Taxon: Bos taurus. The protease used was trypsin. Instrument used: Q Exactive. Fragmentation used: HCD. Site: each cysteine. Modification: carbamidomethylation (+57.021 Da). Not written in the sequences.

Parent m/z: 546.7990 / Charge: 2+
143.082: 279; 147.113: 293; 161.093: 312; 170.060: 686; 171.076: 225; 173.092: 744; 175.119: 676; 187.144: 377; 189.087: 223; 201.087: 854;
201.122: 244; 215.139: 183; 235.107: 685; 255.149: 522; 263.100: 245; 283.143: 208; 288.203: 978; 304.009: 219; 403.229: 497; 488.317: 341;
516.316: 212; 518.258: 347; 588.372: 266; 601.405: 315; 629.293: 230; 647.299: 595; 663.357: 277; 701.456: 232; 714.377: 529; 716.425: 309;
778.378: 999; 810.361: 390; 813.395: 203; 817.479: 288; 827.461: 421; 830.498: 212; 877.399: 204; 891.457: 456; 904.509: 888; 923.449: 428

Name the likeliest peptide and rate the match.
STSTDISLLR (0.99)

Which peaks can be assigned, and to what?
288.203  y2
904.509  y8
175.119  y1
488.317  y4
601.405  y5
161.093  a2
716.425  y6
817.479  y7
171.076  b2-H2O
189.087  b2
Likely co-fragmented peptide: AEIDM[+15.9949]LDIR/2 at m/z 546.27, with b2 201.087, y3 403.229, y4 516.316, y6 778.378, y7 891.457